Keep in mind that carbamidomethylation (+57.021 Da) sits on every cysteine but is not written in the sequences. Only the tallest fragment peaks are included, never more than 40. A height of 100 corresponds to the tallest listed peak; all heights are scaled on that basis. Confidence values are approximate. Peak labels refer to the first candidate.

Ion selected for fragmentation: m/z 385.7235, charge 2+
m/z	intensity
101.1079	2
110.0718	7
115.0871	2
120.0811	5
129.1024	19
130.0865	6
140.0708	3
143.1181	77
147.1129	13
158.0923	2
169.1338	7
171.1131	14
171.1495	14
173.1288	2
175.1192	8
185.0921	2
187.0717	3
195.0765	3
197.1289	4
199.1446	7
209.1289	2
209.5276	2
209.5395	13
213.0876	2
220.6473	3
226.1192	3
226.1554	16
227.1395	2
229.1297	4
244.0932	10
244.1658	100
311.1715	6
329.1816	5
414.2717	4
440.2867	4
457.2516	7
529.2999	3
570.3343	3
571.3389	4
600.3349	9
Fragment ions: 147.1129 y1+; 244.1658 y2+; 414.2717 y4+; 529.2999 y5+; 600.3349 y6+; 171.1131 b2+; 129.1024 y1-H2O+; 130.0865 y1-NH3+; 226.1554 y2-H2O+; 227.1395 y2-NH3+; 143.1181 a2+; 187.0717 AD internal; 244.0932 ADG internal; 101.1079 imm K
Likeliest peptide: AVADGIPK
Match confidence: 99%
Formula: C34H59N9O11 | Precursor mass error: -1.2 ppm | Share of listed intensity explained: 69% | Cleavages seen: 5 of 7 | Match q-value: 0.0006

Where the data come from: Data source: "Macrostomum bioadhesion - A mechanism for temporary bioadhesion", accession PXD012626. The sample was sourced from Macrostomum lignano. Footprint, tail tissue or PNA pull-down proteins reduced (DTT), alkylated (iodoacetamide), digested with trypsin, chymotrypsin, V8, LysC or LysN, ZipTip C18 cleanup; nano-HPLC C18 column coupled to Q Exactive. Experimental condition: strain: DV1. Proteins were digested with trypsin. Measured on Q Exactive (HCD).